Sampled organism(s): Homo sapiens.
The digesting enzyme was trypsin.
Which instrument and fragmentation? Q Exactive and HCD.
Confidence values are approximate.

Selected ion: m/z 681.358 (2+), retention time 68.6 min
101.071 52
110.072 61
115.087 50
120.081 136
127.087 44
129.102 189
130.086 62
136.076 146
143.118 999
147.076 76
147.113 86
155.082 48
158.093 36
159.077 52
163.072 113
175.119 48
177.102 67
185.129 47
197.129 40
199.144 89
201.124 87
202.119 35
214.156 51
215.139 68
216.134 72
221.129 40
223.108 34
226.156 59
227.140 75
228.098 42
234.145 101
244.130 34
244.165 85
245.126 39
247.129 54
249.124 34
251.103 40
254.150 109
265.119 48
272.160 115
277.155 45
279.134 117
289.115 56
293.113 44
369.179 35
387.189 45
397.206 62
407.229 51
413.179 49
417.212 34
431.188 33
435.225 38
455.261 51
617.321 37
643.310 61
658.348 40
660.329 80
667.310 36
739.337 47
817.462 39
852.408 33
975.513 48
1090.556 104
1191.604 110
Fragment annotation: 143.118 is a_1, 129.102 is y_1-H2O, 136.076 is immonium Y, 272.160 is b_2, 1191.604 is y_11, 254.150 is b_2-H2O, 1090.556 is y_10, 234.145 is y_2, 147.113 is y_1, 244.165 is a_2, 216.134 is y_2-H2O, 397.206 is y_3, 130.086 is y_1-NH3, 110.072 is immonium H, 159.077 is int. SA, 975.513 is y_9, 739.337 is b_7, 277.155 is int. LY, 387.189 is b_3, 251.103 is int. YS, 817.462 is y_7, 369.179 is b_3-H2O, 223.108 is int. YS-CO, 852.408 is b_8
Top hit: [+57.0215]-ITDSAGHILYSK
How sure: probable
Other candidates: none
PTMs: carbamidomethylation on the N-terminus | Molecular formula: C60H96N16O20 | Monoisotopic mass: 1360.6987 Da | Explained intensity: 55% | Taxon: Homo sapiens | Observed mass: 1360.701 Da | Order not fixed by the main ion series: S4-A5, G6-H7